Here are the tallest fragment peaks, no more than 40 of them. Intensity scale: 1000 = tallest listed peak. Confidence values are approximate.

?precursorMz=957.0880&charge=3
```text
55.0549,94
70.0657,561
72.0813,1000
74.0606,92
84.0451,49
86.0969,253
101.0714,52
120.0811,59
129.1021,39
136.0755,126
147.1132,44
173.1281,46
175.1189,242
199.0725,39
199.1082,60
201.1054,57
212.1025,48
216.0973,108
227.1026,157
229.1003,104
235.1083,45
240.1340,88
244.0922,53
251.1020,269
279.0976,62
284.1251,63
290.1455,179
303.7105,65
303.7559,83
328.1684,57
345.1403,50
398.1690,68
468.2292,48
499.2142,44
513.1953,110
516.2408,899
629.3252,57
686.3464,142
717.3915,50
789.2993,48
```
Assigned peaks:
- y1 +R, 175.1189
- y2 +D, 290.1455
- y4 +PE, 516.2408
- y5 +L, 629.3252
- y6 +G, 686.3464
- b2 +DY, 279.0976
- y4-NH3, 499.2142
- a2, 251.1020
- internal PE-CO, 199.1082
- internal PM-CO, 201.1054
- internal TN, 216.0973
- internal PE, 227.1026
- internal PM, 229.1003
- internal NE, 244.0922
- internal PEG, 284.1251
- internal PMV, 328.1684
- internal TNE, 345.1403
- internal PEGN, 398.1690
- internal PEGND, 513.1953
- immonium P, 70.0657
- immonium V, 72.0813
- immonium T, 74.0606
- immonium E-H2O, 84.0451
- immonium L/I, 86.0969
- immonium F, 120.0811
- immonium Y, 136.0755
Top candidate: DYPEGNDFEPMVGTVTNESTGLPEDR
Certainty: 60%
Could also be: none found
Measured neutral mass: 2868.242 Da

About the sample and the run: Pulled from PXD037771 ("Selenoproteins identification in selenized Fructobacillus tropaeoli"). The sample under study is from Fructobacillus tropaeoli. Conditions of this sample: strain: CRL 2034; material: cell-free extract; medium: MRSf; time: 24 h growth; extract: size-exclusion chromatography selenium peak fraction, trypsin digest. Proteolysis was carried out with trypsin. MS/MS on Q Exactive HF, fragmentation by HCD.